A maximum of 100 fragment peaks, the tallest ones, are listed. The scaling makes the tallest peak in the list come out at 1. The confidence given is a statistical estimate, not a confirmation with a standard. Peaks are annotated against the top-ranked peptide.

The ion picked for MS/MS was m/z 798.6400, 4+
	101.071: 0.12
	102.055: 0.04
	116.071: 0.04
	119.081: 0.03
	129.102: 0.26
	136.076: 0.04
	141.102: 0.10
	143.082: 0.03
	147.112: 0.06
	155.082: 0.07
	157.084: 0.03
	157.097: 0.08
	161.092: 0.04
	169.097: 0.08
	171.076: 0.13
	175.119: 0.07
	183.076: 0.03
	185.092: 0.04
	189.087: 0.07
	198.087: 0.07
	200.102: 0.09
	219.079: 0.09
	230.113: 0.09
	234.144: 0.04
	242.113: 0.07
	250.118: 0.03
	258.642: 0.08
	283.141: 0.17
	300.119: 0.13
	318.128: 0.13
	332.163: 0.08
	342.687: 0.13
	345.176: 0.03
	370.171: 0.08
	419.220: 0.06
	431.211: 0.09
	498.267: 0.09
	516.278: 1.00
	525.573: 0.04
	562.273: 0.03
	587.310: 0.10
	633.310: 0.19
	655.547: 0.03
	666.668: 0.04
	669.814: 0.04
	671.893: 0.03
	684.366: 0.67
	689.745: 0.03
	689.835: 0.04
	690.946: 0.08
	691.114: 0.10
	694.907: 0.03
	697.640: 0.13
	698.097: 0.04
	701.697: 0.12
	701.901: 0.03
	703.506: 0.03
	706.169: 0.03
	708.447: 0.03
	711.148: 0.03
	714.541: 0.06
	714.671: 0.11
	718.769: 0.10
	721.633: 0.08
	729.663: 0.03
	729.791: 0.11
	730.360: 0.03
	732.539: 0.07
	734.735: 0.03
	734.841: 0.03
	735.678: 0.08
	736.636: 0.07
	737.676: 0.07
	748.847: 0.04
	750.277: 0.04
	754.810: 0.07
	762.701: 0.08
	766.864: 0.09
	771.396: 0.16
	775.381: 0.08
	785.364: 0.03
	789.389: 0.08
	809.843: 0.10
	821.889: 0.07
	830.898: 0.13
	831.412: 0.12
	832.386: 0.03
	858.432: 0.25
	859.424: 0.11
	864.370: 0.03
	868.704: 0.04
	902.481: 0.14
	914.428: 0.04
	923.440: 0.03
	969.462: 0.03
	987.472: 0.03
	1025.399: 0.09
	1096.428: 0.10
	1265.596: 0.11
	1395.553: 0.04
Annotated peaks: 147.112 [y1], 234.144 [y2], 419.220 [y4], 516.278 [y5], 258.642 [y5(2+)], 587.310 [y6], 684.366 [y7], 342.687 [y7(2+)], 771.396 [y8], 858.432 [y9], 189.087 [b2], 318.128 [b3], 431.211 [b4], 789.389 [b7], 902.481 [b8], 766.864 [b13(2+)], 830.898 [b14(2+)], 735.678 [b20(3+)], 129.102 [y1-H2O], 345.176 [y3-NH3], 498.267 [y5-H2O], 969.462 [y10-NH3], 171.076 [b2-H2O], 300.119 [b3-H2O], 821.889 [b14-H2O(2+)], 914.428 [b16-NH3(2+)], 161.092 [a2], 141.102 [int. PA-CO], 155.082 [int. PG], 157.097 [int. PS-CO], 169.097 [int. PA], 185.092 [int. PS], 230.113 [int. TQ], 283.141 [int. PGQ], 370.171 [int. PGQS], 101.071 [imm(Q)], 102.055 [imm(E)]
Best hit: STELKTEIKEEEDQPSTSATQSSPAPGQSK with an M+1 precursor (high, 85%); or something unlisted (very low, 15%)
Chemical formula: C131H216N36O56; Theoretical neutral mass: 3189.5161 Da; Cleavages seen: 16 of 29; Source protein: Histone acetyltransferase p300 (EP300, Q09472); Organism: Homo sapiens

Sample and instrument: The sample was sourced from Homo sapiens. Peptides were produced with trypsin as the protease. Fragmentation mode: HCD.